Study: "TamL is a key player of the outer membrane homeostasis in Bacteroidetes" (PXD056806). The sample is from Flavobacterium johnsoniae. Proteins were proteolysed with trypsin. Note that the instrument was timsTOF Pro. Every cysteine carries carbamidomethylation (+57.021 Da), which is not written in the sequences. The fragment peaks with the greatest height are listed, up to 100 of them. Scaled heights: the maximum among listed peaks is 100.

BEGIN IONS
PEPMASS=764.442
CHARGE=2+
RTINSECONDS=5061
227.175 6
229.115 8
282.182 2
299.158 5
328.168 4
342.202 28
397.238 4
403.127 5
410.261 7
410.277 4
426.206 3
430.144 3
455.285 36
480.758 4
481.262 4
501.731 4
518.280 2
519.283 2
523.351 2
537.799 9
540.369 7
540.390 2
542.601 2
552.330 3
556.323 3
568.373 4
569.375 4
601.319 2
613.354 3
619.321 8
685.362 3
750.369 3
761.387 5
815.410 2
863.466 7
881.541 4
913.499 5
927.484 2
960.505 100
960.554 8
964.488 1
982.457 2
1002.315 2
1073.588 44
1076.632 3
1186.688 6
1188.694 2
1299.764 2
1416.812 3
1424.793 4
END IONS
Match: IDLLLPLMTLEEK
Probability: 0.99
Mods: none
Elemental formula: C70H122N14O21S
Share of listed intensity explained: 69%
Bond coverage: 8 of 12
Precursor neutral mass: 1526.869 Da
Order not shown by the fragments: I1-D2, L10-K13
Peak assignments: y4 at 518.280, y5 at 619.321, y6 at 750.369, y7 at 863.466, y8 at 960.505, y8 2+ at 480.758, y9 at 1073.588, y10 at 1186.688, y11 at 1299.764, b2 at 229.115, b3 at 342.202, b4 at 455.285, b5 at 568.373, y5-H2O at 601.319, int(LL) at 227.175, int(PLMTLE) at 685.362, y8 2+ isotope at 481.262